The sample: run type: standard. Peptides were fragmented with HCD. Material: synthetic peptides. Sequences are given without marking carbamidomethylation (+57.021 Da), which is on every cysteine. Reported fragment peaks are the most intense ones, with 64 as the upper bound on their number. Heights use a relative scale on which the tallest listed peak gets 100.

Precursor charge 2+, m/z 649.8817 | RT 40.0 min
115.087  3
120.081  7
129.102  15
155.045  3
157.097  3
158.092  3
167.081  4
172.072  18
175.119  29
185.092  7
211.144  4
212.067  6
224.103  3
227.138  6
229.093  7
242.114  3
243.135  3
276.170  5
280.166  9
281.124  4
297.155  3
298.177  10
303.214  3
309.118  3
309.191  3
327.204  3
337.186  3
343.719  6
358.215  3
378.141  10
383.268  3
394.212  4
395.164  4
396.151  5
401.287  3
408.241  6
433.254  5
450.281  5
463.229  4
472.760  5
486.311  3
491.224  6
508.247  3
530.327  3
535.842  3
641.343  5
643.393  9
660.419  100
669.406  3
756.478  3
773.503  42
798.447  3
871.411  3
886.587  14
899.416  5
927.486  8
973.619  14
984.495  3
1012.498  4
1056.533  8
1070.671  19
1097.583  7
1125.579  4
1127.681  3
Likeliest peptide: NGGPSIIPIFKR
Confidence: near certain
Mods: none
Calculated mass: 1297.7507 Da
Share of listed intensity explained: 71%
Precursor neutral mass: 1297.749 Da
Peak assignments:
imm(F) 120.081
b2-NH3 155.045
PS-CO internal 157.097
y1-NH3 158.092
PS-H2O internal 167.081
b2 172.072
y1 175.119
PS internal 185.092
IP internal 211.144
b3-NH3 212.067
GPS-H2O internal 224.103
b3 229.093
GPS internal 242.114
FK internal 276.170
PSI-H2O internal 280.166
PSI internal 298.177
y2 303.214
b4-NH3 309.118
PIF internal 358.215
b5-H2O 395.164
b5-NH3 396.151
y3-NH3 433.254
y3 450.281
PIFK internal 486.311
b6-H2O 508.247
y9^2 535.842
y5-NH3 643.393
y5 660.419
y6-NH3 756.478
y6 773.503
y7 886.587
y8 973.619
y9 1070.671